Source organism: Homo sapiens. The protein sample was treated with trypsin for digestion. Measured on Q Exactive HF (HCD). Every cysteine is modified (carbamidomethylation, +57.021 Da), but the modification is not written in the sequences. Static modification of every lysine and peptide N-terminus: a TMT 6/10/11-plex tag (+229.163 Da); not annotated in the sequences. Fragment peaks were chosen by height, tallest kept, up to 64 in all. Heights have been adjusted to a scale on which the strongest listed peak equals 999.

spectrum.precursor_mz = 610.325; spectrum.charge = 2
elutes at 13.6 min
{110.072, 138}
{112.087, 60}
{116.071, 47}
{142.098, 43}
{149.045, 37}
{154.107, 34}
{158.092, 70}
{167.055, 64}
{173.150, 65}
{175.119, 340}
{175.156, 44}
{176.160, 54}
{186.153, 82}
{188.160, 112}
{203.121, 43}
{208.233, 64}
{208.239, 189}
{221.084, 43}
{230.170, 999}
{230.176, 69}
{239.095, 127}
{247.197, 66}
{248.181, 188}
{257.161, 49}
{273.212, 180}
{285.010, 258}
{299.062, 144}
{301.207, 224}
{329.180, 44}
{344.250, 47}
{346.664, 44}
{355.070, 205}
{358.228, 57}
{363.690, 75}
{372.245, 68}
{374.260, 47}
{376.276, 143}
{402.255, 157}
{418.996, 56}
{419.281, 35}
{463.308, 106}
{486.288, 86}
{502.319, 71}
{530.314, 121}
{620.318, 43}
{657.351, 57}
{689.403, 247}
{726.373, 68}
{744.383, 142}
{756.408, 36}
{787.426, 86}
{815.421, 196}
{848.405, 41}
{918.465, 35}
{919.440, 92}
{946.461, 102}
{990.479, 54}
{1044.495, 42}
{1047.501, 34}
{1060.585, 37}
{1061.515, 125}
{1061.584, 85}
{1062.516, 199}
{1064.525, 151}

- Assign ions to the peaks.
  y1+ +R = 175.119 | y6+ = 620.318 | y8+ +NN = 848.405 | y9+ +A = 919.440 | b1+ +A = 301.207 | b2+ +A = 372.245 | b3+ +N = 486.288 | b5+ +NG = 657.351 | b6+ +S = 744.383 | b7+ +A = 815.421 | b8+ +M = 946.461 | y1-NH3+ = 158.092 | y2-NH3+ = 257.161 | b6-H2O+ = 726.373 | a1+ = 273.212 | a2+ = 344.250 | a7+ = 787.426 | a8+ = 918.465 | Imm-R-NH3 = 112.087 | tag ion = 230.170

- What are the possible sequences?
  AANNGSAMVR, 0.99

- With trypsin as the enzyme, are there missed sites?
  Zero missed sites.